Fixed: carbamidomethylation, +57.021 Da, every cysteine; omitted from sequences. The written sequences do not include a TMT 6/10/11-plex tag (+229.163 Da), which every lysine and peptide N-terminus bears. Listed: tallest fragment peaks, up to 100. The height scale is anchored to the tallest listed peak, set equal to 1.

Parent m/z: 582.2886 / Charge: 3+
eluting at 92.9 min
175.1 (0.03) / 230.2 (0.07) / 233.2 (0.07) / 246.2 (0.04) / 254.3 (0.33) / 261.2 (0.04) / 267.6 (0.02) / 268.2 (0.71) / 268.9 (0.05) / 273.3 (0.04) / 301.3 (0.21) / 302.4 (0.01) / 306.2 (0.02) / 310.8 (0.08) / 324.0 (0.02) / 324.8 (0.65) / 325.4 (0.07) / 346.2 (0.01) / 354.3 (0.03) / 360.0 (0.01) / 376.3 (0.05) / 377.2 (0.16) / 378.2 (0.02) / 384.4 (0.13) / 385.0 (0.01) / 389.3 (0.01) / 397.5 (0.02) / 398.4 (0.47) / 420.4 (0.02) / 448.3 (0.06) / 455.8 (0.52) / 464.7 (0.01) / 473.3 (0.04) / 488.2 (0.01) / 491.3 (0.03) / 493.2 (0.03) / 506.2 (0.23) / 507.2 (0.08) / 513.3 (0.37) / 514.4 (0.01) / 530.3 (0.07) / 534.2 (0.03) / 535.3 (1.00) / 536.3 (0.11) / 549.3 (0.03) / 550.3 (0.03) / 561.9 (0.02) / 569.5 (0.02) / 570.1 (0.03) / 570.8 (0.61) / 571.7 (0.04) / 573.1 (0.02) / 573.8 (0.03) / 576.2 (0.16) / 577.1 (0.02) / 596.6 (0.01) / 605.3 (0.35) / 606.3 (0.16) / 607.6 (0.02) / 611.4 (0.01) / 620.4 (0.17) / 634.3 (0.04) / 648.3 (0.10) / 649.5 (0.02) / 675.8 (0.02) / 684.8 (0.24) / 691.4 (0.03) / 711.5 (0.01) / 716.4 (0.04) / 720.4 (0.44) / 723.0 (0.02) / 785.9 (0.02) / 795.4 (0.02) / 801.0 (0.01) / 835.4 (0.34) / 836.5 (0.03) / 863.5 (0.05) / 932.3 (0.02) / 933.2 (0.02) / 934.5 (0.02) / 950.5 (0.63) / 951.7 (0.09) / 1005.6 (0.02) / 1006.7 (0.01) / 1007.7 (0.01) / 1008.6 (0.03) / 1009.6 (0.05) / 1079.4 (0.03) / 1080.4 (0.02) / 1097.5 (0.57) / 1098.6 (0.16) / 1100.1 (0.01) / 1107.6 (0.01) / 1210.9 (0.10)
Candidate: APHLFDDDVEAMR
Estimated probability: 99%
Mods: only the fixed ones | Theoretical neutral mass: 1743.8453 Da | Error: -0.8 ppm | Share of listed intensity explained: 79% | Source protein: dihydropyrimidine dehydrogenase (NADP(+)) (PAPYR_7651, A0ABQ8UI72) | Location: 8-20 | Organism: Paratrimastix pyriformis | Residues whose order the peaks leave open: P2-H3
Peak labels:
175.1: y1
268.2: b3 2+
273.3: a1
301.3: b1
306.2: y2
324.8: b4 2+
377.2: y3
378.2: y3 M+1
398.4: b2 or b5 2+
455.8: b6 2+
506.2: y4
507.2: y4 M+1
513.3: b7 2+
535.3: b3
536.3: b3 M+1
549.3: y9 2+
570.8: b8 2+
576.2: prec-H2O 3+
605.3: y5
606.3: y5 M+1
620.4: b9 2+ or a4
648.3: b4
684.8: b10 2+
720.4: y6 or b11 2+
723.0: y12 2+
785.9: b12 2+
795.4: b5
835.4: y7
836.5: y7 M+1
950.5: y8
1097.5: y9
1098.6: y9 M+1

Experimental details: Sampled organism(s): Paratrimastix pyriformis. Proteins were proteolysed with trypsin. Instrument = Orbitrap Fusion; fragmentation = CID. MS2 resolution: low (0.5 m/z tolerance).